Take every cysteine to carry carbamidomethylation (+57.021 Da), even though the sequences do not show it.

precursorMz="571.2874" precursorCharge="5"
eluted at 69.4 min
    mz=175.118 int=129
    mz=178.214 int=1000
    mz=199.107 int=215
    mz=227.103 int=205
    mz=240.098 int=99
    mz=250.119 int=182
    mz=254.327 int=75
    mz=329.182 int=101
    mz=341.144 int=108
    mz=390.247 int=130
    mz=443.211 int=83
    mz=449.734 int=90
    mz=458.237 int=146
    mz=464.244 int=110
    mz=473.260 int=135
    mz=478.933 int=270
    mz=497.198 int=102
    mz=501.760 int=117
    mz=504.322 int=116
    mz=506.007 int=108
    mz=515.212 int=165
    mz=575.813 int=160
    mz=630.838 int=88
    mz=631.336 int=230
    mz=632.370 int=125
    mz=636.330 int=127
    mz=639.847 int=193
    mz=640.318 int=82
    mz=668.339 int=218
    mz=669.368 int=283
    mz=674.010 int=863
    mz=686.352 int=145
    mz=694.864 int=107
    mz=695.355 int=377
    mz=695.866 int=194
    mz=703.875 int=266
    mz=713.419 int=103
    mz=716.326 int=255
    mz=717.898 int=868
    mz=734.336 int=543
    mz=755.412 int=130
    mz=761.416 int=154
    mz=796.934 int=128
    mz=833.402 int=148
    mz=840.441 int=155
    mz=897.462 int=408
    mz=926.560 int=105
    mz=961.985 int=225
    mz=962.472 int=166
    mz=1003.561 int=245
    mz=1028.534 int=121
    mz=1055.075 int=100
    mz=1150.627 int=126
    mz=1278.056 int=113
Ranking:
#1 EKEEFAVPENSSVQQFK[GG]EEISKR - 99%
Chemical formula: C123H194N34O44
Precursor error: +0.6 ppm
Intensity explained: 51%
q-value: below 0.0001
Source protein: Ubiquilin-1 (UBQLN1, Q9UMX0)
Residues: 46-68
Organism: Homo sapiens
Neutral mass: 2851.401 Da
Labelled peaks: 175.118 = y1 | 390.247 = y3 | 632.370 = y5 | 761.416 = y6 | 1003.561 = y7 | 1150.627 = y8 | 575.813 = y8^2 | 639.847 = y9^2 | 703.875 = y10^2 | 796.934 = y12^2 | 840.441 = y13^2 | 897.462 = y14^2 | 961.985 = y15^2 | 674.010 = y16^3 | 734.336 = b6 | 833.402 = b7 | 630.838 = y9-H2O^2 | 631.336 = y9-NH3^2 | 694.864 = y10-H2O^2 | 695.355 = y10-NH3^2 | 716.326 = b6-H2O | 199.107 = internal-PE-CO | 227.103 = internal-PE | 341.144 = internal-PEN | 515.212 = internal-PENSS

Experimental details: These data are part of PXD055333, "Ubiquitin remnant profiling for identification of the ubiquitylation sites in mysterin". The sample was prepared from Homo sapiens. Conditions of this sample: strain: HEK293T; material: cells; genotype: mysterin wild type overexpression; extract: K-ε-GG ubiquitin remnant peptide enrichment. For digestion, trypsin was used. Acquisition: HCD on Orbitrap Fusion Lumos.